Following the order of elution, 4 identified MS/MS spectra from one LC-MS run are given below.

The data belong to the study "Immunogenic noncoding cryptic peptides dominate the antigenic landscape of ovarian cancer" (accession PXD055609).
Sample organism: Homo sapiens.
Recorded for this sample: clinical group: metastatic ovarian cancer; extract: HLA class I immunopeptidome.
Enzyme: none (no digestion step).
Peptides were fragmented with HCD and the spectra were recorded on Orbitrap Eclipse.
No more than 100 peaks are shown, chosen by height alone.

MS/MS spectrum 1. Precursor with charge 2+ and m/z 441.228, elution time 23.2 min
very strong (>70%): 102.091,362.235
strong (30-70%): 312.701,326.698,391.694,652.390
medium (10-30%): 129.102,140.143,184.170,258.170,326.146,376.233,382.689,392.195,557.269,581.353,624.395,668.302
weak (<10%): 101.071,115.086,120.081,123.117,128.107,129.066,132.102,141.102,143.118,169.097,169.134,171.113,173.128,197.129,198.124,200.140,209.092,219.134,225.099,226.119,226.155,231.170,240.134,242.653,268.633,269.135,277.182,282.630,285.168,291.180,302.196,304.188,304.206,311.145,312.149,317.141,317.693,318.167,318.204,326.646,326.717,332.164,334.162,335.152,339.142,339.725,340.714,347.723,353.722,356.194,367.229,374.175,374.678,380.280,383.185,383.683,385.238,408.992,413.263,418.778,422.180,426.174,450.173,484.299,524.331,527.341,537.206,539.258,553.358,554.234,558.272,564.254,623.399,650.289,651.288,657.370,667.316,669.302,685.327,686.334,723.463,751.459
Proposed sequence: VPQGGSHSL
ID confidence: very high
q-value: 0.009; Species: Homo sapiens
Peak annotations: 132.102: y1, 219.134: y2, 356.194: y3, 557.269: y6, 685.327: y7, 391.694: y8++, 197.129: b2, 332.164: b7++, 539.258: y6-H2O, 667.316: y7-H2O, 668.302: y7-NH3, 334.162: y7-H2O++, 382.689: y8-H2O++, 383.185: y8-NH3++, 169.134: a2, 101.071: imm. Q, 383.683: y8-NH3++ 13C, 392.195: y8++ 13C, 558.272: y6 13C, 669.302: y7-NH3 13C, 686.334: y7 13C

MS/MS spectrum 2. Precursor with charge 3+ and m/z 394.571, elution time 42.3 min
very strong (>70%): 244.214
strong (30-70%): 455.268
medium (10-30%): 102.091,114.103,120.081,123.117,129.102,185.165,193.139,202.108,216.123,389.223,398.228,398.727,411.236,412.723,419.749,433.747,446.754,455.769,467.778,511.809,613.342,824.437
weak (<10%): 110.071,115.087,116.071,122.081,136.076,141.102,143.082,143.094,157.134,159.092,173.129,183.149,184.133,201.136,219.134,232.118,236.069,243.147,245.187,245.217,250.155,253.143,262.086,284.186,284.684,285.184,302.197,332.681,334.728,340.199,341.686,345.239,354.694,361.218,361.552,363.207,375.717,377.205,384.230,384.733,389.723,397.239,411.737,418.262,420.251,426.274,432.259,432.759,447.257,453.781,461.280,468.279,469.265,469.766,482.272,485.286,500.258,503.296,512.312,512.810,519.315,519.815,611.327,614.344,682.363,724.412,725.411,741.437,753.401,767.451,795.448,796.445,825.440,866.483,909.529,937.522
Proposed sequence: IPRDNKAAALL
ID confidence: high
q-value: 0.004; Species: Homo sapiens
Peak annotations: 245.187: y2, 482.272: b4, 724.412: b6, 795.448: b7, 398.228: b7++, 866.483: b8, 433.747: b8++, 937.522: b9, 469.265: b9++, 389.223: b7-H2O++, 183.149: a2, 767.451: a7, 909.529: a9, 389.723: b7-H2O++ 13C, 469.766: b9++ 13C, 725.411: b6 13C, 796.445: b7 13C

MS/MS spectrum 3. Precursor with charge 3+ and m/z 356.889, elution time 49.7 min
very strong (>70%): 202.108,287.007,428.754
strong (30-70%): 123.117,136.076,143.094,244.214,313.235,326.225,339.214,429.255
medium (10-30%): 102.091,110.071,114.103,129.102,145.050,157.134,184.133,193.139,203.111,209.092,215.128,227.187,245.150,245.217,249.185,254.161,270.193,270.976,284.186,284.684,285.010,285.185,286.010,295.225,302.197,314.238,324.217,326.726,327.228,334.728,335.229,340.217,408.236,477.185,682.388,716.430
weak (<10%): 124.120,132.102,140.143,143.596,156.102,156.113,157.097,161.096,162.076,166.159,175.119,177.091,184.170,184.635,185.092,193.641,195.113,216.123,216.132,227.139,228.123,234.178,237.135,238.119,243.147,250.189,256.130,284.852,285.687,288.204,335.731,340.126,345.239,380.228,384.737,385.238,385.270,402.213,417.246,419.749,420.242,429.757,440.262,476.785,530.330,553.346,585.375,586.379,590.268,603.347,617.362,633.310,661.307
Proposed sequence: VPRVSLERL
ID confidence: high
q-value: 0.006; Species: Homo sapiens
Peak annotations: 132.102: y1, 288.204: y2, 417.246: y3, 530.330: y4, 617.362: y5, 716.430: y6, 270.193: y2-H2O, 476.785: y8-NH3++

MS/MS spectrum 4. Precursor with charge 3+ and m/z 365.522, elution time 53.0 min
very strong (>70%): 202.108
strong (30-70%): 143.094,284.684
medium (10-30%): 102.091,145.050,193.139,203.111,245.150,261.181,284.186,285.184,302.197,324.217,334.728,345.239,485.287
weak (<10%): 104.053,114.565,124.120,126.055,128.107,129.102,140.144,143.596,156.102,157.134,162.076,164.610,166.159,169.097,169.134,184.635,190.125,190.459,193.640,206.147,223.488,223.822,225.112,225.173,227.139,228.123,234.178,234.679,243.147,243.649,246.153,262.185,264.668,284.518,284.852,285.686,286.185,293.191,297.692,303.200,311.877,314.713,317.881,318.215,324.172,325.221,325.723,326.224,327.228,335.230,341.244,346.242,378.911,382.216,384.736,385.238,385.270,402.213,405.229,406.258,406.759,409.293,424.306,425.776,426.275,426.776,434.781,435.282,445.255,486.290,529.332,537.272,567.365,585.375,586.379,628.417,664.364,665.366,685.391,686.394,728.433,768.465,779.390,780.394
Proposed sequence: AIMDKMRVM
ID confidence: high
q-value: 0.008; Species: Homo sapiens
Peak annotations: 405.229: y3, 664.364: y5, 779.390: y6, 324.172: y5-NH3++, 157.134: a2, 104.053: imm. M, 665.366: y5 13C, 780.394: y6 13C